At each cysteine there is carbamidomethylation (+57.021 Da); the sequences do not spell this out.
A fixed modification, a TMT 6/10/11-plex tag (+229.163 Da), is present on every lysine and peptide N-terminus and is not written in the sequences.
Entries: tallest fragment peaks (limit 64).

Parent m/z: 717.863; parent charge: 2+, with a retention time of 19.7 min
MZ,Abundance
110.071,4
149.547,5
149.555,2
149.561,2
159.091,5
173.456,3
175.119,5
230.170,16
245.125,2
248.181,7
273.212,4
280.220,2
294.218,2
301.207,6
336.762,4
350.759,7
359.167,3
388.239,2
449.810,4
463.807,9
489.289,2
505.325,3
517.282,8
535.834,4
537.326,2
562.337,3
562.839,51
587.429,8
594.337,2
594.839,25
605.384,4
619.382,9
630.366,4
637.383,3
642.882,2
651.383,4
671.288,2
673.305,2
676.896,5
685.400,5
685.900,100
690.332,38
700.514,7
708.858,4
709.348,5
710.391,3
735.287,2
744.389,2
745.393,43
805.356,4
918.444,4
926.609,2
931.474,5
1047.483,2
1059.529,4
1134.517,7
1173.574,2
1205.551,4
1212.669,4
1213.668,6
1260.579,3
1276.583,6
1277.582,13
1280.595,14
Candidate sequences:
1) ASEIDWQNSR - 0.99
Molecular formula: C58[13C]4H96N17[15N]O21 | Theoretical neutral mass: 1433.7102 Da | Bonds covered: 9 of 9 | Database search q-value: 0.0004 | From protein: Sperm axonemal maintenance protein CFAP97D1 (CFAP97D1, B2RV13) | Protein positions: 140-149 | Organism: Homo sapiens
Ion assignments: Imm-W = 159.091 | y(1) = 175.119 | cleaved tag = 230.170 | y(2)-NH3 = 245.125 | a(1) = 273.212 | b(1) = 301.207 | y(3)-NH3 = 359.167 | b(2) = 388.239 | a(3) = 489.289 | b(3) = 517.282 | b(4) = 630.366 | y(5)-NH3 = 673.305 | y(5) = 690.332 | precursor-H2O^2 = 708.858 | precursor-NH3^2 = 709.348 | b(5) = 745.393 | y(6) = 805.356 | y(7) = 918.444 | b(6) = 931.474 | y(8) = 1047.483 | b(7) = 1059.529 | y(9) = 1134.517 | b(8) = 1173.574

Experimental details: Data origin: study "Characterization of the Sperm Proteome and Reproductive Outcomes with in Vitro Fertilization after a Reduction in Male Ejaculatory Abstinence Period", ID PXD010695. Species of origin: Homo sapiens. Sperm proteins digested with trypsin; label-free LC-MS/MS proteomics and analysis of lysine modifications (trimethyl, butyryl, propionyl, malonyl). Sample details: material: sperm from semen; clinical group: normal. Cleaved with trypsin. Instrument and fragmentation method: Orbitrap Fusion, HCD.